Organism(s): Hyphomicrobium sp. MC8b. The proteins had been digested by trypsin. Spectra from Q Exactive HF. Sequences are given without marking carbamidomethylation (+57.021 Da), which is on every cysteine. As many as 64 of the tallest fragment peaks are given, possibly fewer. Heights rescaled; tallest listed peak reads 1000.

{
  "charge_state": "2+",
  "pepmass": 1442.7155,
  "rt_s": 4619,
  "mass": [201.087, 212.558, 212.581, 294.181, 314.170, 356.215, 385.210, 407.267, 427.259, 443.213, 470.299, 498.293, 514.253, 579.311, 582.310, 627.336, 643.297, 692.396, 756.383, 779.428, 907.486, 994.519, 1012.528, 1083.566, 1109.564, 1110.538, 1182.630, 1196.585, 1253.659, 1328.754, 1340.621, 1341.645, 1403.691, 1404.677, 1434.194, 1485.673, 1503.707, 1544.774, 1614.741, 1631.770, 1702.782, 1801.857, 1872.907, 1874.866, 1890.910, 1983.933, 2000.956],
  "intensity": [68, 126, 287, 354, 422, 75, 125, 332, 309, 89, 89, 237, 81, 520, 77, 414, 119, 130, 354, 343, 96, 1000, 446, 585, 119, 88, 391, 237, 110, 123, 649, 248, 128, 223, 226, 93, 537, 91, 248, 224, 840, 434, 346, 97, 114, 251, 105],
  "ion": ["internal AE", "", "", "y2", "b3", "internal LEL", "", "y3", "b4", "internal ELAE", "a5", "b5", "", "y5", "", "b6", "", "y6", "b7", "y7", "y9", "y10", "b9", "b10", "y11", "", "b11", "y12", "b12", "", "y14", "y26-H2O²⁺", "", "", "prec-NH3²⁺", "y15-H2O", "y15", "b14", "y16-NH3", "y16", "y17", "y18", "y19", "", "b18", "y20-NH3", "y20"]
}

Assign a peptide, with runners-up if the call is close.
ALELAEEKQAVAQYGSSDSGASLGDIFK (very strong, 99%)

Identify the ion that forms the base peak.
m/z 994.519 is assigned as y10, that is, the last 10 residues (SGASLGDIFK), charge 1+.

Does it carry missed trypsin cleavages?
The chain stayed uncut after K8, which makes 1.

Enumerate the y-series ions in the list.
y2, y3, y5, y6, y7, y9, y10, y11, y12, y14, y15, y16, y17, y18, y19 and y20.